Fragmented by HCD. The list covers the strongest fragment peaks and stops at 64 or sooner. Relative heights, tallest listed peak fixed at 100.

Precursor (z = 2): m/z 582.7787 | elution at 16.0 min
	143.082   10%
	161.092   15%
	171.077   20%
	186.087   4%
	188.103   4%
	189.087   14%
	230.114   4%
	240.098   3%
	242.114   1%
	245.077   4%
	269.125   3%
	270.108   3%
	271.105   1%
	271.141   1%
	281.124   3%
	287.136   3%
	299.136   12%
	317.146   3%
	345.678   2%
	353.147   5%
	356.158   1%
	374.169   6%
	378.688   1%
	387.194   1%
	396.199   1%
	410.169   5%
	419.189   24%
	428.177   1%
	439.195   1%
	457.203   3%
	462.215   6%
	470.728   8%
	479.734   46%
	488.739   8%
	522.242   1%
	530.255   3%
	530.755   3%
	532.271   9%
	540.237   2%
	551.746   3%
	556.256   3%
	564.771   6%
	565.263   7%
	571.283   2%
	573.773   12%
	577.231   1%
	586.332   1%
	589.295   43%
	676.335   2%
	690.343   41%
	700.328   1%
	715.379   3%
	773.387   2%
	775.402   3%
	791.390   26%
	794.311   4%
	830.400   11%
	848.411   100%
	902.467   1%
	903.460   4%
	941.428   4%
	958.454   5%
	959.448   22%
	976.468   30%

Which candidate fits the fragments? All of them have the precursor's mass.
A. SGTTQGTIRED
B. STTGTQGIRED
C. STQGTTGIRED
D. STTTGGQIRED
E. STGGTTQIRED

It's C: STQGTTGIRED.

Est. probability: 0.99
Ions assigned:
mz,ion
419.189,y3 +RED
532.271,y4 +I
589.295,y5 +G
690.343,y6 +T
345.678,y6^2
791.390,y7 +T
396.199,y7^2
848.411,y8 +G
976.468,y9 +Q
488.739,y9^2
189.087,b2 +ST
317.146,b3 +Q
374.169,b4 +G
902.467,b9
245.077,y2-H2O
571.283,y5-H2O
773.387,y7-H2O
387.194,y7-H2O^2
830.400,y8-H2O
958.454,y9-H2O
959.448,y9-NH3
479.734,y9-H2O^2
530.255,y10-H2O^2
171.077,b2-H2O
299.136,b3-H2O
356.158,b4-H2O
457.203,b5-H2O
161.092,a2
573.773,prec-H2O^2
186.087,internal-QG
230.114,internal-TQ
269.125,internal-TQG-H2O
287.136,internal-TQG
530.755,y10-H2O^2+i